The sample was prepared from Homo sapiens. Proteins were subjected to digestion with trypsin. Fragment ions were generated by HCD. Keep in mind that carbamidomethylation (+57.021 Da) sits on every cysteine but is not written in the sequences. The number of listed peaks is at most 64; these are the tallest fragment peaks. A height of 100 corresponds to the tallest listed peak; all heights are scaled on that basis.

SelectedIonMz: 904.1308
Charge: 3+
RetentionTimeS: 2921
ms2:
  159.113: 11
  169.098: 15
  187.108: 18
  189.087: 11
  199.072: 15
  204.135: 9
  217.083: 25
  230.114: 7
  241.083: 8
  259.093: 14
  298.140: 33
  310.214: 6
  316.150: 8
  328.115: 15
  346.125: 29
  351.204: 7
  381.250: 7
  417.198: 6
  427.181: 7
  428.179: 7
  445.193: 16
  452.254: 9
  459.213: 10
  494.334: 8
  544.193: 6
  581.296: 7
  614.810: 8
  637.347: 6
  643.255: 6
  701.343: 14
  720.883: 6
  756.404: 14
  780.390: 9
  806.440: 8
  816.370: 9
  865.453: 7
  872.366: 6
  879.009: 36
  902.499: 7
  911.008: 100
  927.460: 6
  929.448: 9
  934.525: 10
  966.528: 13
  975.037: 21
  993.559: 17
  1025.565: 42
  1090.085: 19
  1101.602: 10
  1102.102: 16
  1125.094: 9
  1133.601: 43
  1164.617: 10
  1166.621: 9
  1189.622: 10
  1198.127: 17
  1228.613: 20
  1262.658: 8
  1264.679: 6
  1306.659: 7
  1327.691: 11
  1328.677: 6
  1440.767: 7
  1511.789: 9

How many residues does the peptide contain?
Its length is 24 residues.

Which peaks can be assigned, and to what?
459.213 = y3 | 230.114 = y3 2+ | 701.343 = y5 | 816.370 = y6 | 929.448 = y7 | 1228.613 = y10 | 614.810 = y10 2+ | 1327.691 = y11 | 1440.767 = y12 | 720.883 = y12 2+ | 1511.789 = y13 | 756.404 = y13 2+ | 911.008 = y16 2+ | 975.037 = y17 2+ | 1025.565 = y18 2+ | 1090.085 = y19 2+ | 1133.601 = y20 2+ | 1198.127 = y21 2+ | 1262.658 = y22 2+ | 187.108 = b2 | 316.150 = b3 | 445.193 = b4 | 637.347 = y5-CH4SO | 865.453 = y7-CH4SO | 1164.617 = y10-CH4SO | 879.009 = y16-CH4SO 2+ | 902.499 = y16-NH3 2+ | 966.528 = y17-NH3 2+ | 993.559 = y18-CH4SO 2+ | 1101.602 = y20-CH4SO 2+ | 1125.094 = y20-NH3 2+ | 1189.622 = y21-NH3 2+ | 169.098 = b2-H2O | 298.140 = b3-H2O | 427.181 = b4-H2O | 643.255 = b6-H2O | 872.366 = b8-H2O | 159.113 = a2 | 417.198 = a4 | 189.087 = int(SE-CO) | 199.072 = int(SE-H2O) | 217.083 = int(SE) | 241.083 = int(EE-H2O) | 259.093 = int(EE) | 310.214 = int(PLV) | 328.115 = int(SEE-H2O) | 346.125 = int(SEE) | 381.250 = int(PLVA) | 494.334 = int(PLVAL) | 1102.102 = y20-CH4SO 2+ isotope

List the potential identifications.
VSEESETQPLVALVGNKIDLEHM[+15.9949]R [very strong]

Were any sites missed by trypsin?
Number missed: 1, directly after K17.

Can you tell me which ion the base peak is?
m/z 911.008 is y16 2+: the last 16 residues (PLVALVGNKIDLEHMR), charge 2+.